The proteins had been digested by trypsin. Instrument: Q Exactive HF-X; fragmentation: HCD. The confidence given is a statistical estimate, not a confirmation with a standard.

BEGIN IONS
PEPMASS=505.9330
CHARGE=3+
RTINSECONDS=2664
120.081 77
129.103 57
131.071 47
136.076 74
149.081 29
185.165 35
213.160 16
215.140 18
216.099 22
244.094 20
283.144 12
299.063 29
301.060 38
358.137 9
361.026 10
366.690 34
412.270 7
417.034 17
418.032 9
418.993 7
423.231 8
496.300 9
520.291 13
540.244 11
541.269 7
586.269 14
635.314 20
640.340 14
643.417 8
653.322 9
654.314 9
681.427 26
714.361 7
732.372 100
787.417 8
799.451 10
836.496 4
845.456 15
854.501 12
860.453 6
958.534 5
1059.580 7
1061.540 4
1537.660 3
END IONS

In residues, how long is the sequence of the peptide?
Peptide length = 13 residues.

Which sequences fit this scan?
NENVTLLPDMNKK - near certain

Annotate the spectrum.
ion	m/z
y6	732.372
y1-H2O	129.103
y6(2+)	366.690
a2	216.099
y5	635.314
b2	244.094
y7	845.456
internal-PDMNK	586.269
y4	520.291
b5-H2O	540.244
b6-NH3	654.314
b3	358.137
b6-H2O	653.322
y7(2+)	423.231
y6-H2O	714.361
y9	1059.580
y8	958.534

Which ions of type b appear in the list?
b2 and b3.